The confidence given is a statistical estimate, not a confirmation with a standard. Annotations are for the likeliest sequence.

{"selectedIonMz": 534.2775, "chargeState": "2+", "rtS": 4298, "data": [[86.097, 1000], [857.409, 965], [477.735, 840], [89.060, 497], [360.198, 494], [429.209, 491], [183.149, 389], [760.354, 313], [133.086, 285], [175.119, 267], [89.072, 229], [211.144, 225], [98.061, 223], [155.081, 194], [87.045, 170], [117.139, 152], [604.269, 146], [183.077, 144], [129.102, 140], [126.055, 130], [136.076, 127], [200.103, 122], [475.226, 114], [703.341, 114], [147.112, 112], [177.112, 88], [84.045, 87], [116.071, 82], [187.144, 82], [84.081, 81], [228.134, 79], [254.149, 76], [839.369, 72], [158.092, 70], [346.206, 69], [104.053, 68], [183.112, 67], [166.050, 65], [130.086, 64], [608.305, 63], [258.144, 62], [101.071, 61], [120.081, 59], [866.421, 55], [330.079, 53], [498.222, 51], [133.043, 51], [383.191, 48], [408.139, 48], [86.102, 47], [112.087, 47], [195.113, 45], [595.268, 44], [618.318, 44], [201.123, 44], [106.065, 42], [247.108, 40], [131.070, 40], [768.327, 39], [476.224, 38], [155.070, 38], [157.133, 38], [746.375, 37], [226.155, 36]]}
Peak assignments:
  86.097 imm L/I
  857.409 y(8)
  477.735 y(9)²⁺
  360.198 y(3)
  429.209 y(8)²⁺
  183.149 a(2)
  760.354 y(7)
  175.119 y(1)
  211.144 b(2)
  155.081 int. PG
  604.269 y(5)
  475.226 y(4)
  703.341 y(6)
  84.045 imm E-H2O
  254.149 int. PGV
  158.092 y(1)-NH3
  101.071 imm Q
  498.222 int. PGVED
  383.191 int. PGVE
  112.087 imm R-NH3
  195.113 int. PP
  595.268 int. PPGVED
Peptide: IPPGVEDGQR
Est. probability: 0.99
Mass error: -0.3 ppm | Intensity explained: 60% | Backbone bonds with an ion: 8 of 9 | Protein: Chaperone protein DnaJ (dnaJ, A0QQD0) | Protein's organism: Mycolicibacterium smegmatis | Measured neutral mass: 1066.540 Da | Residues whose order the peaks leave open: G8-Q9

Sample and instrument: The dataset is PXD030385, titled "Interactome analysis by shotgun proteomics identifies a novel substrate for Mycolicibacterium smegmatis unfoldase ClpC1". Biological source: Mycolicibacterium smegmatis MC2 155. Experimental condition: strain: MC2155; treatment: anti-FLAG co-immunoprecipitation. Proteins were digested with trypsin. MS used: Q Exactive.